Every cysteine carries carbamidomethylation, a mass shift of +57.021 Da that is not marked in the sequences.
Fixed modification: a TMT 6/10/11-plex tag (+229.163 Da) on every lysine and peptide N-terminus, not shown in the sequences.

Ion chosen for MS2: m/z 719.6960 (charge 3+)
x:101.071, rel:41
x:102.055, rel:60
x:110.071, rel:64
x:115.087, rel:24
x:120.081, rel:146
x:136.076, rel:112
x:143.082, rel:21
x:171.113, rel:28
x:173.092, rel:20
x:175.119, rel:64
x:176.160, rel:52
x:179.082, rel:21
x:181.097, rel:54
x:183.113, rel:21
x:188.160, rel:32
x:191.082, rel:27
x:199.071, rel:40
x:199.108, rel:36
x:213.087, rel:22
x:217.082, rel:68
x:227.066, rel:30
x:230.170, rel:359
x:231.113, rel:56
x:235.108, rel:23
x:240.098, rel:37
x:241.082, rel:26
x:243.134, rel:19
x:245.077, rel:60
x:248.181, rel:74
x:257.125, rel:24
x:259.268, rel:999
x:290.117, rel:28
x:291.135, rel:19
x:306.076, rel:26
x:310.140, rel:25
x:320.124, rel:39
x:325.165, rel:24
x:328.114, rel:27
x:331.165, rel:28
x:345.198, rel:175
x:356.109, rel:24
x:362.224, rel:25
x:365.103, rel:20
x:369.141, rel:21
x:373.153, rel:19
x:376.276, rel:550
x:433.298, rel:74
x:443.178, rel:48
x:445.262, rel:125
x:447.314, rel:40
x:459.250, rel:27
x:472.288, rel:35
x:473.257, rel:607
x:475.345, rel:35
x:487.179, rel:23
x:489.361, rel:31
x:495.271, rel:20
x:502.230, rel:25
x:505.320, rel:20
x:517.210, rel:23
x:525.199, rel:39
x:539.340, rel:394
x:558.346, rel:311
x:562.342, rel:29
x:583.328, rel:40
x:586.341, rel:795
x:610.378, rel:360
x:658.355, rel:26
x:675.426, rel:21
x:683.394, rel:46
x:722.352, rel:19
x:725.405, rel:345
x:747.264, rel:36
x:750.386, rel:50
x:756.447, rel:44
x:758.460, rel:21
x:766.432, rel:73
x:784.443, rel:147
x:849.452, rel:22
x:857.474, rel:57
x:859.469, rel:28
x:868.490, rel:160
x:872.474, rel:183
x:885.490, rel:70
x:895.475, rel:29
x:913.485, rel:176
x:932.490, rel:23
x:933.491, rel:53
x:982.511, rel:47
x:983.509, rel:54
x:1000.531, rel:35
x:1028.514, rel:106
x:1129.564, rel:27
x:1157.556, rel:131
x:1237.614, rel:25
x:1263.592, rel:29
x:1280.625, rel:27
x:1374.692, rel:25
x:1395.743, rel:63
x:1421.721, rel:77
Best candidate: DQLPTEDEQFDAYK (0.99)
PTMs: only the fixed ones; Molecular formula: C90[13C]8H147N19[15N]2O33; Calculated monoisotopic mass: 2156.0679 Da; Precursor error: -0.8 ppm; Matched intensity: 64%; Cleavages seen: 13 of 13; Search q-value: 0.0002; Protein: Phosphoenolpyruvate-protein phosphotransferase (ptsI, P08838); Protein's organism: Bacillus subtilis; Order not shown by the fragments: none
Peaks accounted for: 376.28 (y1) | 539.34 (y2) | 610.38 (y3) | 725.41 (y4) | 872.47 (y5) | 1000.53 (y6) | 345.20 (b1) | 473.26 (b2) | 586.34 (b3) | 683.39 (b4) | 784.44 (b5) | 913.49 (b6) | 1028.51 (b7) | 1157.56 (b8) | 983.51 (y6-NH3) | 766.43 (b5-H2O) | 895.48 (b6-H2O) | 445.26 (a2) | 558.35 (a3) | 756.45 (a5) | 885.49 (a6) | 1129.56 (a8) | 171.11 (internal PT-CO) | 181.10 (internal PT-H2O) | 199.11 (internal PT) | 217.08 (internal ED-CO) | 227.07 (internal ED-H2O) | 235.11 (internal AY) | 245.08 (internal ED) | 443.18 (internal PTED) | 101.07 (Q immonium) | 102.06 (E immonium) | 120.08 (F immonium) | 136.08 (Y immonium) | 230.17 (whole tag)

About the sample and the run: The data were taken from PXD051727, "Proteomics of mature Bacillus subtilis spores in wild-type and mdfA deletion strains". The sample under study is from Bacillus subtilis PY79. Conditions of this sample: strain: PY79; material: mature spores; extract: high pH reversed-phase peptide fraction; fraction: 1. The digest was prepared with trypsin. The spectra were recorded on Orbitrap Fusion.